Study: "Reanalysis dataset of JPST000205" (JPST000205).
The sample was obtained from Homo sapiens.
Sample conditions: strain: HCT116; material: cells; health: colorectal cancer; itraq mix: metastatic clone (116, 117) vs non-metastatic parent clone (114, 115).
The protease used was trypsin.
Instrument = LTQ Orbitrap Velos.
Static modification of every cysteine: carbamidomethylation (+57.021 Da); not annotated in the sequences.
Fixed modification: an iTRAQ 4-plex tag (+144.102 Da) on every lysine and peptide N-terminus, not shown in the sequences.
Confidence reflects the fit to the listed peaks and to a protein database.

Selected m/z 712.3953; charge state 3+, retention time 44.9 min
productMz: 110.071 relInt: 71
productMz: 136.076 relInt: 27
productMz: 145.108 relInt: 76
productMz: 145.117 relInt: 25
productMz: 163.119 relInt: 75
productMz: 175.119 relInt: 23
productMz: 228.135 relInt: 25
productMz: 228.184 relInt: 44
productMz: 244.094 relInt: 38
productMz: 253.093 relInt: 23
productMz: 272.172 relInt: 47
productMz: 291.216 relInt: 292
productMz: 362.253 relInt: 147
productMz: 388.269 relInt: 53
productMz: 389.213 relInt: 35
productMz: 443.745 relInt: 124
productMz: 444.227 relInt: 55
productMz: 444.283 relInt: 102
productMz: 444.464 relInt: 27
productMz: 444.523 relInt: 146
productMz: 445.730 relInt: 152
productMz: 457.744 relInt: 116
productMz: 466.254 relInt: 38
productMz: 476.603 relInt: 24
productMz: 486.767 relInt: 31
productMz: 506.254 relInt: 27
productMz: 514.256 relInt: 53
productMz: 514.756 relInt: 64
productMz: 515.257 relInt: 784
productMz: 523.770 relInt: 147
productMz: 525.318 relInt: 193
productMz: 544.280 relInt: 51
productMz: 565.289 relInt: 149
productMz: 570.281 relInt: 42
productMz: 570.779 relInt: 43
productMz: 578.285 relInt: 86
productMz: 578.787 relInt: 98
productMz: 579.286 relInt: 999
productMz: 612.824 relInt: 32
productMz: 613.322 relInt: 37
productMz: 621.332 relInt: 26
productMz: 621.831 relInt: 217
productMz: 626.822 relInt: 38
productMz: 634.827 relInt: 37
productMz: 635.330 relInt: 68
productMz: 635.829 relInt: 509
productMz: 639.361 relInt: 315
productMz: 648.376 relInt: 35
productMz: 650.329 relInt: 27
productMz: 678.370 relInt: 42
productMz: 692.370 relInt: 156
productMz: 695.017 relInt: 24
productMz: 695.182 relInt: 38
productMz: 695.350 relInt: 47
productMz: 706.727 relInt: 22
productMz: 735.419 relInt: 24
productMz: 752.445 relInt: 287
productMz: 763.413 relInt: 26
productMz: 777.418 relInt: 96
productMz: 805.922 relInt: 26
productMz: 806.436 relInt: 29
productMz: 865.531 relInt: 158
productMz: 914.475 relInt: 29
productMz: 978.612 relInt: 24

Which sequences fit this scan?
{"CKAEHDQLLLNYAK": "99%"}

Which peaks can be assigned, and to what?
110.07 = Imm-H; 136.08 = Imm-Y; 145.11 = intact tag; 228.14 = internal LN; 244.09 = internal DQ; 253.09 = internal HD; 291.22 = y1; 362.25 = y2; 389.21 = b4(2+); 457.74 = b5(2+); 506.25 = b6-H2O(2+); 515.26 = b6(2+); 525.32 = y3; 570.28 = b7-H2O(2+); 570.78 = b7-NH3(2+); 579.29 = b7(2+); 626.82 = b8-H2O(2+); 635.83 = b8(2+); 639.36 = y4; 648.38 = b3; 692.37 = b9(2+); 706.73 = precursor-NH3(3+); 735.42 = y5-NH3; 752.45 = y5; 777.42 = b4; 865.53 = y6; 914.48 = b5; 978.61 = y7

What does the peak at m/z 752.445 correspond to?
m/z 752.445, ion y5, the last 5 residues (LNYAK), charge 1+.

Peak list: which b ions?
b3, b4, b5, b6, b7, b8 and b9.

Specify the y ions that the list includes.
y1, y2, y3, y4, y5, y6 and y7.